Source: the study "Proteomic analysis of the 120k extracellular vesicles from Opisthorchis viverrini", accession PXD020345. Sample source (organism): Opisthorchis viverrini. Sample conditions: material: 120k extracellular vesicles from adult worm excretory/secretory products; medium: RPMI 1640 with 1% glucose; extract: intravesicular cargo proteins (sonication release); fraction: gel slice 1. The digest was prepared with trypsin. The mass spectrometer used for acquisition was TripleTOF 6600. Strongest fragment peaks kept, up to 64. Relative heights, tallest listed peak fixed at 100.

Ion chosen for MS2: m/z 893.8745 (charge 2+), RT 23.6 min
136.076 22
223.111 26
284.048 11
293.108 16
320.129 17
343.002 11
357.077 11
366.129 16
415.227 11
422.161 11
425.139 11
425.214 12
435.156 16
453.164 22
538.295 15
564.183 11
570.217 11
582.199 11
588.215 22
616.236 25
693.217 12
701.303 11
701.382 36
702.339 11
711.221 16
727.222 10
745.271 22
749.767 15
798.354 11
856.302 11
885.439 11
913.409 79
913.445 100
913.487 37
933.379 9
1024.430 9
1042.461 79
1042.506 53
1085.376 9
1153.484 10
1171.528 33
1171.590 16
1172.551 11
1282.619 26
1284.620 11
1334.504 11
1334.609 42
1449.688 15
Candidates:
#1 YSSDYEEPDYISYR: confident
Mods: none | Molecular formula: C80H107N17O30 | Calculated monoisotopic mass: 1785.7370 Da | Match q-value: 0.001 | Neutral mass: 1785.734 Da
Marked peaks: Y immonium (136.076), a2 (223.111), b3-H2O (320.129), internal SDY (366.129), internal YEE (422.161), y3 (425.214), b4-H2O (435.156), b4 (453.164), y4 (538.295), b5 (616.236), y5 (701.382), b6 (745.271), y6-H2O (798.354), b7-H2O (856.302), y7 (913.445), y8 (1042.506), y9-H2O (1153.484), y9 (1171.528), y10 (1334.609)